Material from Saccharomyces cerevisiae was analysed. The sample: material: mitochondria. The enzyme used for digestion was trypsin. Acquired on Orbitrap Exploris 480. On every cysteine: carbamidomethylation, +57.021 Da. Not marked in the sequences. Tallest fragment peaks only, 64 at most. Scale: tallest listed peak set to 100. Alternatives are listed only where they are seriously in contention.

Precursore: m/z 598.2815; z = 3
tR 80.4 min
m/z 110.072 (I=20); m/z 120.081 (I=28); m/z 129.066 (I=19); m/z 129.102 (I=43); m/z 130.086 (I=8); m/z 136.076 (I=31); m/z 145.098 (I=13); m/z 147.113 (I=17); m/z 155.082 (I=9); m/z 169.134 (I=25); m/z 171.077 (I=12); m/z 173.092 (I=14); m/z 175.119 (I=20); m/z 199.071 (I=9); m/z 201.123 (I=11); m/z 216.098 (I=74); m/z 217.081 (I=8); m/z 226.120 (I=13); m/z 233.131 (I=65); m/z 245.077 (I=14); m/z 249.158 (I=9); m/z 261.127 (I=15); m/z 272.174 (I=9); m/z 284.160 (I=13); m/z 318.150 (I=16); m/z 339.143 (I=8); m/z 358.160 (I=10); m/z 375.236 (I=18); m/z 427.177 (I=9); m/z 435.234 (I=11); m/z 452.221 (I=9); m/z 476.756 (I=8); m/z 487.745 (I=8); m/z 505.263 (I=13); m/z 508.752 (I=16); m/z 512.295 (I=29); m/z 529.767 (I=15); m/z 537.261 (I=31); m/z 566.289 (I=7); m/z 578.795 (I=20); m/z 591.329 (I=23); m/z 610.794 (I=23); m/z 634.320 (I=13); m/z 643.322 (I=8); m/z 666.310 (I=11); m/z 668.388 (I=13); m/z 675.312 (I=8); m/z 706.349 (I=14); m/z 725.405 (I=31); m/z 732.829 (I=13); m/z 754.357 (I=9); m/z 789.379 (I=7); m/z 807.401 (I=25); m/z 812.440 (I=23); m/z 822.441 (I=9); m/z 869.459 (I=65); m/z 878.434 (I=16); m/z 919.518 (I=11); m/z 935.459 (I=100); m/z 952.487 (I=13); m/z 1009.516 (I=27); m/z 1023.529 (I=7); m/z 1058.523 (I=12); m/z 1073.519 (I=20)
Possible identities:
1. TNLDEFGM[Oxidation]GSGGVHSIR: 0.99
Chemical formula: C74H117N23O27S
Monoisotopic mass: 1791.8210 Da
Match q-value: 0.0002
Protein match: Glutamyl-tRNA(Gln) amidotransferase subunit A, mitochondrial (HER2, Q03557)
Species: Saccharomyces cerevisiae
Order not fixed by the main ion series: T1-N2, G12-V13, S15-I16
Explained peaks: 175.119: y1, 375.236: y3, 512.295: y4, 668.388: y6, 725.405: y7, 812.440: y8, 869.459: y9, 435.234: y9^2, 508.752: y10^2, 1073.519: y11, 537.261: y11^2, 610.794: y12^2, 675.312: y13^2, 732.829: y14^2, 789.379: y15^2, 216.098: b2, 476.756: y10-CH4SO^2, 1009.516: y11-CH4SO, 505.263: y11-CH4SO^2, 578.795: y12-CH4SO^2, 643.322: y13-CH4SO^2, 666.310: y13-H2O^2, 199.071: b2-NH3, 358.160: LDE internal, 110.072: Imm-H, 120.081: Imm-F